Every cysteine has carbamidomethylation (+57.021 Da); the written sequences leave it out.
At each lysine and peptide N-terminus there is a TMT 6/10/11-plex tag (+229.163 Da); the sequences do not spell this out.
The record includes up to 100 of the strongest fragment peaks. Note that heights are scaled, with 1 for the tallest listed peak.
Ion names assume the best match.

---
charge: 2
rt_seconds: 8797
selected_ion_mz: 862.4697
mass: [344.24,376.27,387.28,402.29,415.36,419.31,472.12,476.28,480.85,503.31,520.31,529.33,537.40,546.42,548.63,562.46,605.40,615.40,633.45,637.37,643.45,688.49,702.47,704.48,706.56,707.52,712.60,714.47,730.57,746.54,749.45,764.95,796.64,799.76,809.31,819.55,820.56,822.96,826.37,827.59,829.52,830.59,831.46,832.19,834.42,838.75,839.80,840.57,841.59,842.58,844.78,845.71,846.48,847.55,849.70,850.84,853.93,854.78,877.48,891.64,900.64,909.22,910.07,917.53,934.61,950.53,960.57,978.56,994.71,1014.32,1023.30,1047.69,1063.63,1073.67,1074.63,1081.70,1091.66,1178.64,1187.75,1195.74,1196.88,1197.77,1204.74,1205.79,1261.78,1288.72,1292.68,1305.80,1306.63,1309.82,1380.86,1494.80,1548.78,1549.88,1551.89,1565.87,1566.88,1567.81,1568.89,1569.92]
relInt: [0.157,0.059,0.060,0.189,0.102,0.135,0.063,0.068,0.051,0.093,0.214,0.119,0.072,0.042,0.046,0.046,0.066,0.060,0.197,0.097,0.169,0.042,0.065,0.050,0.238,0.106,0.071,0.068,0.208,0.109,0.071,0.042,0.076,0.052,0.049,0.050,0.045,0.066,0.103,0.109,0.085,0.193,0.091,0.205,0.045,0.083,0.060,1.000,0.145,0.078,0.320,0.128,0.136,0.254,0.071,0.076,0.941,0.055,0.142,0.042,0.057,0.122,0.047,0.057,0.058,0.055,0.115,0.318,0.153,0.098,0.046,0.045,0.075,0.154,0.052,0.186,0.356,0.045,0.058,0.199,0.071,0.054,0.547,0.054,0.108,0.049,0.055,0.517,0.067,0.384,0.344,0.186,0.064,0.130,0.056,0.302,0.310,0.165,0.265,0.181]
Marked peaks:
ion	m/z
y3 +PFR	419.31
y4 +T	520.31
y5 +I	633.45
y6 +I	746.54
y7 +T	847.55
y8 +F	994.71
y9 +S	1081.70
y10 +N	1195.74
y11 +N	1309.82
y12 +A	1380.86
b1 +N	344.24
b2 +A	415.36
b3 +N	529.33
b4 +N	643.45
b5 +S	730.57
b6 +F	877.48
b7 +T	978.56
b8 +I	1091.66
b9 +I	1204.74
b10 +T	1305.80
b12 +PF	1549.88
y3-NH3	402.29
y4-NH3	503.31
y7-H2O	829.52
y7-NH3	830.59
y10-NH3	1178.64
y11-NH3	1292.68
b7-H2O	960.57
b8-H2O	1073.67
b9-NH3	1187.75
b10-NH3	1288.72
a2	387.28
a5	702.47
a7	950.53
precursor-H2O²⁺	853.93
y7-NH3 M+1	831.46
y10 M+1	1196.88
b9 M+1	1205.79
b10 M+1	1306.63
Potential peptides:
1) NANNSFTIITPFR (0.99)
PTMs: only the fixed ones
Elemental formula: C75[13C]4H123N20[15N]O22
Monoisotopic mass: 1722.9256 Da
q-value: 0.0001
Protein match: Diacylglycerol kinase eta (DGKH, Q86XP1)
Species: Homo sapiens

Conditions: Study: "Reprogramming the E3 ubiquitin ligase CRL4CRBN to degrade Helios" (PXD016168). The sample was sourced from Homo sapiens. Sample details: run type: fraction series; strain: Jurkat; material: cells; health: T-cell acute lymphoblastic leukemia cell line; time: 4 hours; tmt channels: vehicle (DMSO) x3, ALV1 1 µM, ALV2 1 µM; fraction: 17. Digestion: trypsin. MS/MS on Orbitrap Fusion Lumos, fragmentation by CID. Fragment tolerance: 0.5 m/z.